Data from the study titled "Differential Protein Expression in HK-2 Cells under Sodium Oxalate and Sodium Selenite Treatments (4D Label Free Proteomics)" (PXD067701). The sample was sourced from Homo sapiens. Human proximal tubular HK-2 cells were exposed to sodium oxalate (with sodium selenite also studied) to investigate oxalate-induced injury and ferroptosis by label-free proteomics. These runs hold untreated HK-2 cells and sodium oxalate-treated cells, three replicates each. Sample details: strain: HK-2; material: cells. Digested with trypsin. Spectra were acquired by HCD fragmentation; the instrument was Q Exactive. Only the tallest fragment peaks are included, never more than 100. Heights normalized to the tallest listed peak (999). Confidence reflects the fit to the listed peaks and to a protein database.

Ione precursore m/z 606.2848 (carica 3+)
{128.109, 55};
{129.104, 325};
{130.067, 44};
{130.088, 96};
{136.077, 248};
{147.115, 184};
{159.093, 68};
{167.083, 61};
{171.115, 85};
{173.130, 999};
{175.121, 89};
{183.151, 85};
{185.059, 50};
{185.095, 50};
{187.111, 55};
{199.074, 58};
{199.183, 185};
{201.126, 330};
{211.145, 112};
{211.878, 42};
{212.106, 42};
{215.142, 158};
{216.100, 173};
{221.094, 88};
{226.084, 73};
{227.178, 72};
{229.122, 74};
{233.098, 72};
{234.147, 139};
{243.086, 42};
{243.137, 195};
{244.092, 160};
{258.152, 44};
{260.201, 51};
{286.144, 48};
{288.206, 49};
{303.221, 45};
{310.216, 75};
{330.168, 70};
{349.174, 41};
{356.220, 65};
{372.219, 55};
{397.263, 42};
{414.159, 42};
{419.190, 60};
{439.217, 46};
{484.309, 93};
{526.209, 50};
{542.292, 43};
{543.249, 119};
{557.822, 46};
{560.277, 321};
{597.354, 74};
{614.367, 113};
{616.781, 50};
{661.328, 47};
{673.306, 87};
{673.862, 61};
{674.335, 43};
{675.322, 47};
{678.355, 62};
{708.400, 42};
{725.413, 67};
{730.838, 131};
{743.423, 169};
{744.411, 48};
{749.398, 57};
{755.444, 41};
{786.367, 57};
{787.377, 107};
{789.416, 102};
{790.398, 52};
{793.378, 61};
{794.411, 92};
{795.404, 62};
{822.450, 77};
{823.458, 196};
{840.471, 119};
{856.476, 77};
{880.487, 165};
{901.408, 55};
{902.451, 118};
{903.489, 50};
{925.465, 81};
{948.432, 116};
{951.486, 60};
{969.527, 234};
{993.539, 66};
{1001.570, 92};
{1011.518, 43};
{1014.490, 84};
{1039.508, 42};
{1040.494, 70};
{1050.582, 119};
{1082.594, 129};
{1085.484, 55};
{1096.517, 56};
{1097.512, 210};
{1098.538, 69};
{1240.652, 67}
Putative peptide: NEIDLFHC(+57.02)IDPNDSK (prob. 0.99)
Mods: carbamidomethylation on C8
Calculated monoisotopic mass: 1815.8098 Da
Precursor error: +12.5 ppm
Explained intensity: 21%
Bond coverage: 9 of 14
Source protein: Prostaglandin E synthase 3 (PTGES3, Q15185)
Location: 51-65
Species: Homo sapiens
Observed mass: 1815.833 Da
Specificity: one end was not made by the enzyme
Order not fixed by the main ion series: N1-E2, D4-L5, C8-D10, P11-N12
Assignments:
ion	m/z
y1-H2O	129.10
y1-NH3	130.09
y1	147.12
a2	216.10
b2-H2O	226.08
y2	234.15
b2	244.09
y3	349.17
y5-NH3	543.25
y5	560.28
y10^2	616.78
y12^2	730.84
y13^2	787.38
y8	948.43
y9	1085.48